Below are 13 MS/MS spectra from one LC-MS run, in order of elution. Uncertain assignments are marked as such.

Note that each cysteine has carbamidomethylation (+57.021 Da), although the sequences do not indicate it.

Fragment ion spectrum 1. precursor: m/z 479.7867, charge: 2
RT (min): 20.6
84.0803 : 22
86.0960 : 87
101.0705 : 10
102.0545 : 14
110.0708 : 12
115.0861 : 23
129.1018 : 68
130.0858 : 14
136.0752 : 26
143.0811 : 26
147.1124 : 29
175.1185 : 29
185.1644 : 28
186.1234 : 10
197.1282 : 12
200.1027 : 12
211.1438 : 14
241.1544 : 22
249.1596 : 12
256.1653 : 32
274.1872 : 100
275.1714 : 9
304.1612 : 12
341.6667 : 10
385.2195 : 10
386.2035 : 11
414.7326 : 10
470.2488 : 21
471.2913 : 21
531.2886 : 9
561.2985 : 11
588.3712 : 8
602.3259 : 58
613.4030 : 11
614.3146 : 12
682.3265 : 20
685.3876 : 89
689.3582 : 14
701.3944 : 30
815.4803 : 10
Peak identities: y1 +K 147.1124 | y2 +Q 275.1714 | y4 +QQ 531.2886 | y5 +A 602.3259 | y6 +V 701.3944 | b2 +AA 143.0811 | b3 +L 256.1653 | y1-H2O 129.1018 | y1-NH3 130.0858 | y3-H2O 385.2195 | y3-NH3 386.2035 | a2 115.0861 | Imm-K-NH3 84.0803 | Imm-L/I 86.0960 | Imm-Q 101.0705
ID: AALVAQQQK via the M+2 peak [strong, 90%]
Monoisotopic mass: 955.5451 Da
Intensity explained: 45%
Bond coverage: 6 of 8
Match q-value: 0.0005
Neutral mass: 957.559 Da (M+2 peak)

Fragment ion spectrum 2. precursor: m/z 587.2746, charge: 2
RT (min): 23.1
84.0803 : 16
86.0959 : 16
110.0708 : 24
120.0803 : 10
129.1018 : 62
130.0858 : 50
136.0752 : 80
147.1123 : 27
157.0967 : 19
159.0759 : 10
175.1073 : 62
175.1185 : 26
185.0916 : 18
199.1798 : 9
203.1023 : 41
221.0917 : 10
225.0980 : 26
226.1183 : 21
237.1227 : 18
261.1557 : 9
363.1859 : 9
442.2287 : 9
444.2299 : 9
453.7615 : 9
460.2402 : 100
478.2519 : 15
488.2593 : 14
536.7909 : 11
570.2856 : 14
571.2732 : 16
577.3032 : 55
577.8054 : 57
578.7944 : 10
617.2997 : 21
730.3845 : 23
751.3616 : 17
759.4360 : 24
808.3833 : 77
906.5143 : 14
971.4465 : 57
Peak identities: y1 +K 147.1123 | y3 +SE 363.1859 | y4 +P 460.2402 | y6 +YQ 751.3616 | y7 +G 808.3833 | y8 +Y 971.4465 | b2 +TT 203.1023 | y1-H2O 129.1018 | y1-NH3 130.0858 | y4-H2O 442.2287 | y5-H2O 570.2856 | y5-NH3 571.2732 | b2-H2O 185.0916 | a2 175.1073 | int YG 221.0917 | int QP 226.1183 | Imm-K-NH3 84.0803 | Imm-Y 136.0752
ID: TTYGYQPSEK [very strong, 99%]
Monoisotopic mass: 1172.5350 Da
Intensity explained: 61%
Bond coverage: 6 of 9
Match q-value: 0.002
Neutral mass: 1172.535 Da

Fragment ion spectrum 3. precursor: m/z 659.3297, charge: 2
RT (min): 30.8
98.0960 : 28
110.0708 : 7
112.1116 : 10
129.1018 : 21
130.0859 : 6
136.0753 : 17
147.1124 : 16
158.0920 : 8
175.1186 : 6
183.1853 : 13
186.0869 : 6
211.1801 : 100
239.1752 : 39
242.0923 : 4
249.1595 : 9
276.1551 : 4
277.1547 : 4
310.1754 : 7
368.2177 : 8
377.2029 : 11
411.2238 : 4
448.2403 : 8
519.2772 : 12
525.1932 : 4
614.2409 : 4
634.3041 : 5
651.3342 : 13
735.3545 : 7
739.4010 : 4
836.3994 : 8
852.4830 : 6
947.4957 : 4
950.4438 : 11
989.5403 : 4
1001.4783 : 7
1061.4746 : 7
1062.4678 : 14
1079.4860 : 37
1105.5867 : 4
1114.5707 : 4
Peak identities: y1 +K 147.1124 | y2 +E 276.1551 | y3 +T 377.2029 | y4 +A 448.2403 | y5 +A 519.2772 | y6 +D 634.3041 | y7 +T 735.3545 | y8 +T 836.3994 | y9 +N 950.4438 | y10 +E 1079.4860 | b2 +(+26.02)-IV 239.1752 | b3 +E 368.2177 | y1-H2O 129.1018 | y1-NH3 130.0859 | y10-H2O 1061.4746 | y10-NH3 1062.4678 | a1 112.1116 | a2 211.1801
ID: (+26.02)-IVENTTDAATEK [weak, 55%]
Neutral mass: 1316.645 Da

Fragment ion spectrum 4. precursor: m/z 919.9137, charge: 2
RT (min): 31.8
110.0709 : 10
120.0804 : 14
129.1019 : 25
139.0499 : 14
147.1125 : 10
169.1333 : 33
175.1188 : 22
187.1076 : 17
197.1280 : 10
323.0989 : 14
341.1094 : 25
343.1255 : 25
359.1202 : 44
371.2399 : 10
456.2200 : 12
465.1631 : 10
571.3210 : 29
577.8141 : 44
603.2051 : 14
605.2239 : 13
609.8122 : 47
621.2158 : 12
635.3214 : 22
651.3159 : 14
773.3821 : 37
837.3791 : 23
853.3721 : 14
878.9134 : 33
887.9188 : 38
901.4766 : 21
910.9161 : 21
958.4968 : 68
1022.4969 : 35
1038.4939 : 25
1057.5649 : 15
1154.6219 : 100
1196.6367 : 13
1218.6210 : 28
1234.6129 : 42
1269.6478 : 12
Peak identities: y1 +R 175.1188 | y5 635.3214 | y7 +SD 837.3791 | y9 +GK 1022.4969 | y11 +PV 1218.6210 | y11^2 609.8122 | b4 359.1202 | b6 +FD 621.2158 | y3-CH4SO 371.2399 | y5-CH4SO 571.3210 | y7-CH4SO 773.3821 | y8-CH4SO 901.4766 | y9-CH4SO 958.4968 | y10-CH4SO 1057.5649 | y11-CH4SO 1154.6219 | y11-CH4SO^2 577.8141 | y12-CH4SO 1269.6478 | b2-H2O 139.0499 | b4-H2O 341.1094 | b6-H2O 603.2051 | p-CH4SO^2 887.9188 | p-H2O^2 910.9161 | int SDFD 465.1631 | Imm-F 120.0804
ID: (+42.01)-GGSDFDPVGKSDAEIM(+15.99)R [very weak, 35%]
Neutral mass: 1837.813 Da

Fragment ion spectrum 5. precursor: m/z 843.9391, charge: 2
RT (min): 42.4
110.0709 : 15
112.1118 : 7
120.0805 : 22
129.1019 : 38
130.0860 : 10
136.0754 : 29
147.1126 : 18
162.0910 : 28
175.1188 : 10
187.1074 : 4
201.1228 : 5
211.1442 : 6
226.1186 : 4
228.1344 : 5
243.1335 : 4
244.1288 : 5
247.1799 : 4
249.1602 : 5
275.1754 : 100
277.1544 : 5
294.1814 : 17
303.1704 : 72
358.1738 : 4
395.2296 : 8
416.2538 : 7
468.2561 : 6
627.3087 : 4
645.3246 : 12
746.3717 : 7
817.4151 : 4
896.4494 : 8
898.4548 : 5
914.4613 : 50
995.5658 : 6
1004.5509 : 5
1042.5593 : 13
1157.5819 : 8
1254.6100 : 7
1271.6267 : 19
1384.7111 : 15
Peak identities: y1 +K 147.1126 | y2 +F 294.1814 | y3 +T 395.2296 | y6 +TSY 746.3717 | y7 +A 817.4151 | y8 +P 914.4613 | y10 +DK 1157.5819 | y11 +N 1271.6267 | y12 +I 1384.7111 | b2 +(+26.02)-IY 303.1704 | b3 +I 416.2538 | b5 +ND 645.3246 | b9 1042.5593 | y1-H2O 129.1019 | y1-NH3 130.0860 | y2-NH3 277.1544 | y8-H2O 896.4494 | y11-NH3 1254.6100 | b5-H2O 627.3087 | a1 112.1118 | a2 275.1754 | int IN 228.1344 | int DK 244.1288 | int NDK 358.1738 | Imm-F 120.0805 | Imm-Y 136.0754
ID: (+26.02)-IYINDKPATSYTFK [strong, 90%]
Monoisotopic mass: 1685.8665 Da
Intensity explained: 82%
Bond coverage: 11 of 13
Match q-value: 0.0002
Neutral mass: 1685.864 Da

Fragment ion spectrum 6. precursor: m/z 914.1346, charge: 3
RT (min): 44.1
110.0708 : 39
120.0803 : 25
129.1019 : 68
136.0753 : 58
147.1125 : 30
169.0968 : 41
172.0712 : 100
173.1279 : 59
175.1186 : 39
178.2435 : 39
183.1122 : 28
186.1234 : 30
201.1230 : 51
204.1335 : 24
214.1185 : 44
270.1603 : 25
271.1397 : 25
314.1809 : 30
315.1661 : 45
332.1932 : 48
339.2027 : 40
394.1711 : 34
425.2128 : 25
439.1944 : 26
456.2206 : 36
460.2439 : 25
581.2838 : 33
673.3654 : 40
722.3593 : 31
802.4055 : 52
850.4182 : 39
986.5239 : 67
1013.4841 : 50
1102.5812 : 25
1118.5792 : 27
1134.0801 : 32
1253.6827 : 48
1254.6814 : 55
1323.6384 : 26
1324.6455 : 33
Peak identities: y1 +K 147.1125 | y2 +G 204.1335 | y3 +Q 332.1932 | y6 +NNI 673.3654 | y7 +E 802.4055 | y9 +AI 986.5239 | y12 +PAV 1253.6827 | b2 +GN 172.0712 | b3 +V 271.1397 | b5 +NA 456.2206 | y1-H2O 129.1019 | y2-H2O 186.1234 | y3-H2O 314.1809 | y3-NH3 315.1661 | b5-NH3 439.1944 | int PA 169.0968 | int NV 214.1185 | int PAVA 339.2027 | Imm-H 110.0708 | Imm-Y 136.0753 | y12 isotope 1254.6814
ID: GNVNAWLTSHLQ(+0.98)YPAVAIENNIQGK via the M+2 peak [moderate, 70%]; GNVNAWLTSHLQYPAVAIENNIQGK via the M+3 peak [very weak, 10%]; GNVN(+0.98)AWLTSHLQYPAVAIENNIQGK via the M+2 peak [very weak, 10%]
Neutral mass: 2739.382 Da (M+2 peak)

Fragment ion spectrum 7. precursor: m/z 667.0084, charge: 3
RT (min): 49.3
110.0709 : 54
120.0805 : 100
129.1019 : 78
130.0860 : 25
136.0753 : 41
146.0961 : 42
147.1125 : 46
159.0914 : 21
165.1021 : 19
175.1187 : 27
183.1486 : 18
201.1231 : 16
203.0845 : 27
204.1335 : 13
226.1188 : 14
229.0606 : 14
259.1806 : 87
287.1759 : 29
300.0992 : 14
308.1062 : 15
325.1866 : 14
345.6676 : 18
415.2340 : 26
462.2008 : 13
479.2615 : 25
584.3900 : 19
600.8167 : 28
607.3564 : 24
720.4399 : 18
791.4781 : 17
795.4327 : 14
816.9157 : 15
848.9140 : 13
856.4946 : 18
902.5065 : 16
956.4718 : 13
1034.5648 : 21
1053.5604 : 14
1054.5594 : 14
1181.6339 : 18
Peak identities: y1 +K 147.1125 | y4 +GFQ 479.2615 | y5 +K 607.3564 | y6 +L 720.4399 | y7 +A 791.4781 | y9 +DQ 1034.5648 | y10 +F 1181.6339 | b2 +(+26.02)-LF 287.1759 | b3 +Q 415.2340 | y1-H2O 129.1019 | y1-NH3 130.0860 | y8-NH3 902.5065 | a2 259.1806 | int FDQA 462.2008 | Imm-F 120.0805
ID: (+26.02)-LFQM(+15.99)QQFDQALKGFQK [strong, 85%]
Monoisotopic mass: 1998.0033 Da
Intensity explained: 51%
Bond coverage: 9 of 15
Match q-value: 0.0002
Neutral mass: 1998.003 Da

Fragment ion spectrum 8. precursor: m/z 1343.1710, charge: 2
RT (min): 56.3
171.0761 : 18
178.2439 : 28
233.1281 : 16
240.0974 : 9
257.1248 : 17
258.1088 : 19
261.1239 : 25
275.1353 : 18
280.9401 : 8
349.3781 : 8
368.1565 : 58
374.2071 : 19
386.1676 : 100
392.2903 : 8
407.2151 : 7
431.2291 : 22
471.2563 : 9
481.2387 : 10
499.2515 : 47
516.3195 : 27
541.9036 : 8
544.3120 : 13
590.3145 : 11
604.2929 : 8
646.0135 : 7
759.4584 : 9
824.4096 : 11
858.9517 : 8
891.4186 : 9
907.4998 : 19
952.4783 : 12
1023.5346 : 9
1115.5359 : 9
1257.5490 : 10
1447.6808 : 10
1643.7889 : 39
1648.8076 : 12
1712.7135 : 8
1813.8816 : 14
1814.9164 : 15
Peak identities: y6 590.3145 | y8 +AY 824.4096 | y9 +Q 952.4783 | y10 +Y 1115.5359 | y14 1447.6808 | y16 +PV 1643.7889 | y18 +GL 1813.8816 | b2 +(+26.02)-SG 171.0761 | b3 +S 258.1088 | b4 +Q 386.1676 | b5 +I 499.2515 | b3-H2O 240.0974 | b4-H2O 368.1565 | b5-H2O 481.2387 | a5 471.2563 | int PY-CO 233.1281 | int PY 261.1239 | int IPY 374.2071 | int PYIG 431.2291 | int PYIGL 544.3120
ID: (+26.02)-SGSQIPYIGLPVSSSAYQAYSDIAGK [very weak, 20%]; (+26.02)-SGSQIPYLGLPVSSSAYQAYSDIAGK [very weak, 20%]
Neutral mass: 2684.327 Da

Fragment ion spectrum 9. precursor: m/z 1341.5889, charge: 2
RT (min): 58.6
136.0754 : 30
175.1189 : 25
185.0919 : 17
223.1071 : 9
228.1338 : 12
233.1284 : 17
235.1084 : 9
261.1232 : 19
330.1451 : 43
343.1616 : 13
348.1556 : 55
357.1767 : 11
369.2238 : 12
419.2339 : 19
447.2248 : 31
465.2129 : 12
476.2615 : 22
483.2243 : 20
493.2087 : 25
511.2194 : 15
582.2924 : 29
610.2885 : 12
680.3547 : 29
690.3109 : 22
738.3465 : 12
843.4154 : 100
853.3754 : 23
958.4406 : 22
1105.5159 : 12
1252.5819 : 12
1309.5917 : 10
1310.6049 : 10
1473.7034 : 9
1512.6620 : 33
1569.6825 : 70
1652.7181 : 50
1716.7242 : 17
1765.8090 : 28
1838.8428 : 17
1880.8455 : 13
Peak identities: y1 +R 175.1189 | y4 +GPF 476.2615 | y6 +GF 680.3547 | y7 +Y 843.4154 | y8 +D 958.4406 | y9 +F 1105.5159 | y10 +F 1252.5819 | y12 +PM(+31.99) 1512.6620 | y13 +G 1569.6825 | y14 +M(+15.99) 1716.7242 | b2 +YP 261.1232 | b3 +S 348.1556 | b4 +Y 511.2194 | b5 +V 610.2885 | b6 +Q 738.3465 | b7 +D 853.3754 | y14-CH4SO 1652.7181 | y15-CH4SO 1765.8090 | b3-H2O 330.1451 | b4-H2O 493.2087 | a2 233.1284 | a4 483.2243 | a5 582.2924 | p-CH4SO^2 1309.5917 | int PS 185.0919 | int VQ 228.1338 | int VQD 343.1616 | int QDI 357.1767 | int PSYV 447.2248 | int PSYVQD 690.3109 | Imm-Y 136.0754
ID: YPSYVQDIM(+15.99)GPM(+31.99)FFDYGFGPFR [strong, 90%]
Monoisotopic mass: 2681.1607 Da
Intensity explained: 88%
Bond coverage: 16 of 21
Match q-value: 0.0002
Neutral mass: 2681.163 Da

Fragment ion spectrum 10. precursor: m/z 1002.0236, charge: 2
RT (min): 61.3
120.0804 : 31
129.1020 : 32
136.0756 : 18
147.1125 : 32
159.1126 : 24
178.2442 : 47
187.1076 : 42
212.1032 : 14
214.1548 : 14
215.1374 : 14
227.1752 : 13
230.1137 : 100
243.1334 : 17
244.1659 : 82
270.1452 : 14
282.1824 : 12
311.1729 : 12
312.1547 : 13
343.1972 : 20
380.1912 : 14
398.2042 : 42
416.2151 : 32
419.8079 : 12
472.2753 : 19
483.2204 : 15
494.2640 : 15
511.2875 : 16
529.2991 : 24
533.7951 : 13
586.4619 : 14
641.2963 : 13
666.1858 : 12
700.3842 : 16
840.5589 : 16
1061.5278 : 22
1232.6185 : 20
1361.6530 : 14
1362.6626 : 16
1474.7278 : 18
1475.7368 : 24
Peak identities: y1 +K 147.1125 | y2 +P 244.1659 | y4 +EV 472.2753 | y6 +VE 700.3842 | y12 1361.6530 | y13 +L 1474.7278 | b2 +SV 187.1076 | b4 +TQ 416.2151 | b5 +I 529.2991 | b11 1232.6185 | y1-H2O 129.1020 | b3-H2O 270.1452 | b4-H2O 398.2042 | b5-H2O 511.2875 | a2 159.1126 | int TQ-H2O 212.1032 | int LE-CO 215.1374 | int IL 227.1752 | int TQ 230.1137 | int LE 243.1334 | int TQI 343.1972 | y12 isotope 1362.6626 | y13 isotope 1475.7368
ID: SVTQILETAW(+15.99)SAVEEVPK [moderate, 70%]
Neutral mass: 2002.033 Da

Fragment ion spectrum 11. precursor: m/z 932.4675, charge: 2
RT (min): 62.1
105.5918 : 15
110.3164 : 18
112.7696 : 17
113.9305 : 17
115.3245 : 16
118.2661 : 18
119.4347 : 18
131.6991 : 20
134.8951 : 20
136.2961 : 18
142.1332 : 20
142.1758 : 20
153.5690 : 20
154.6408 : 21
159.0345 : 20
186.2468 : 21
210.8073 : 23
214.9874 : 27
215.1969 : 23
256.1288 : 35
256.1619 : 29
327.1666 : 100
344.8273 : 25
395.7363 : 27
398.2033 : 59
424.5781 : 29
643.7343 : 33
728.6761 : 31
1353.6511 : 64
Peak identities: y11 1353.6511 | b2 +(+42.01)-VN 256.1288 | b3 +A 327.1666 | b4 +A 398.2033
ID: (+42.01)-VNAALPQIDAWYDAFK [weak, 40%]
Neutral mass: 1862.920 Da

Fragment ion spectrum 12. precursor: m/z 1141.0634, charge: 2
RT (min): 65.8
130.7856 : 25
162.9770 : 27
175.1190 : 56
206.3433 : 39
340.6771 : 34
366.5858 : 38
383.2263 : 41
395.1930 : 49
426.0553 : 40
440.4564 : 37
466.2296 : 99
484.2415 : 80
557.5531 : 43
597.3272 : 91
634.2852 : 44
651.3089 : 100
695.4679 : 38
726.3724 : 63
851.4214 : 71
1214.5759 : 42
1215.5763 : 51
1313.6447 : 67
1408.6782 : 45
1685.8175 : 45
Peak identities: y1 +R 175.1190 | y5 651.3089 | y7 +SI 851.4214 | y10 +FTD 1214.5759 | y11 +V 1313.6447 | b5 484.2415 | b6 +I 597.3272 | b7 +E 726.3724 | y5-NH3 634.2852 | b4-H2O 395.1930 | b5-H2O 466.2296 | y10 isotope 1215.5763
ID: (+26.02)-VEASAIEEIVFTDSIPYTDR [weak, 40%]
Neutral mass: 2280.112 Da

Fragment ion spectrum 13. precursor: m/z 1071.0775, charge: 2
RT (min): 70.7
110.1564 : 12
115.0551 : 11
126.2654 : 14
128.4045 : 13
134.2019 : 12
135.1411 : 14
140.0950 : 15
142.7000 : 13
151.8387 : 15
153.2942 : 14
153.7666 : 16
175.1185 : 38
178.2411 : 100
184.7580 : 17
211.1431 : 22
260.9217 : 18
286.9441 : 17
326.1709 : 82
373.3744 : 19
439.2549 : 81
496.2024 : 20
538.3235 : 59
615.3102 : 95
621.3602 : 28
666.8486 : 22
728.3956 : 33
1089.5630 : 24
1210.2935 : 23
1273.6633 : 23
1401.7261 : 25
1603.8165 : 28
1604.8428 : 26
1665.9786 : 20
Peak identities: y1 +R 175.1185 | y5 615.3102 | y6 +I 728.3956 | y9 +DFV 1089.5630 | y11 +AL 1273.6633 | y13 +GA 1401.7261 | y15 +TT 1603.8165 | b2 +(+26.02)-IA 211.1431 | b3 +D 326.1709 | b4 +L 439.2549 | b5 +V 538.3235 | b6-H2O 621.3602
ID: (+26.02)-IADLVTTGAALDFVIPDIDR [strong, 90%]
Monoisotopic mass: 2140.1416 Da
Intensity explained: 55%
Bond coverage: 10 of 19
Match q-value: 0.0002
Neutral mass: 2140.140 Da

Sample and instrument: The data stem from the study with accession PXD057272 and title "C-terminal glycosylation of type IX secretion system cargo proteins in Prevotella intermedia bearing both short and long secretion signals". The sample derives from Prevotella intermedia ATCC 25611 = DSM 20706. Conditions of this sample: strain: ATCC 25611; medium: brain-heart infusion and tryptic soy broth with hemin, vitamin K and cysteine; time: 24 h growth. The protease used was trypsin. Analysis was carried out on Orbitrap Fusion Lumos.